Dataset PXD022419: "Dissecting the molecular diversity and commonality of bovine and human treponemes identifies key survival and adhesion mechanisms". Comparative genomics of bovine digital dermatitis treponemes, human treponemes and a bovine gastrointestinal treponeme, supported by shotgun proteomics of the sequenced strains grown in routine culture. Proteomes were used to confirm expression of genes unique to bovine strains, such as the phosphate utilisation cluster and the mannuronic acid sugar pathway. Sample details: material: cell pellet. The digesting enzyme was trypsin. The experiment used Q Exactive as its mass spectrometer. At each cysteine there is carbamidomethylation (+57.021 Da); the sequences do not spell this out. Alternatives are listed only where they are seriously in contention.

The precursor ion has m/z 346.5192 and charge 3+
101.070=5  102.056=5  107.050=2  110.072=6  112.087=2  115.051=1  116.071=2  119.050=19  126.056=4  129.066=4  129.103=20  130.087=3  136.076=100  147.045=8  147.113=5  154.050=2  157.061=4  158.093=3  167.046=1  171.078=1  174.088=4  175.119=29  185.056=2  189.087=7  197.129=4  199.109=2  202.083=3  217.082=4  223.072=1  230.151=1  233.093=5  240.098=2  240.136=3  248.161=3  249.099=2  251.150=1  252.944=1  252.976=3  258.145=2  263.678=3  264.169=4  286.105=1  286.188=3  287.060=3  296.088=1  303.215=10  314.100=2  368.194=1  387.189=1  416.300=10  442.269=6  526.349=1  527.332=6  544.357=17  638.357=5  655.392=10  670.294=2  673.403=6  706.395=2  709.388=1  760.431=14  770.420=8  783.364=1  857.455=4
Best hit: YNSEQLKR [99%]
Theoretical neutral mass: 1036.5302 Da; Share of listed intensity explained: 62%
Ion assignments: 175.119 [y1]; 303.215 [y2]; 416.300 [y3]; 544.357 [y4]; 673.403 [y5]; 760.431 [y6]; 158.093 [y1-NH3]; 286.188 [y2-NH3]; 526.349 [y4-H2O]; 527.332 [y4-NH3]; 264.169 [y4-NH3++]; 655.392 [y5-H2O]; 857.455 [y7-NH3]; 174.088 [int. NS-CO]; 189.087 [int. SE-CO]; 202.083 [int. NS]; 217.082 [int. SE]; 101.070 [imm. Q]; 102.056 [imm. E]; 112.087 [imm. R-NH3]; 136.076 [imm. Y]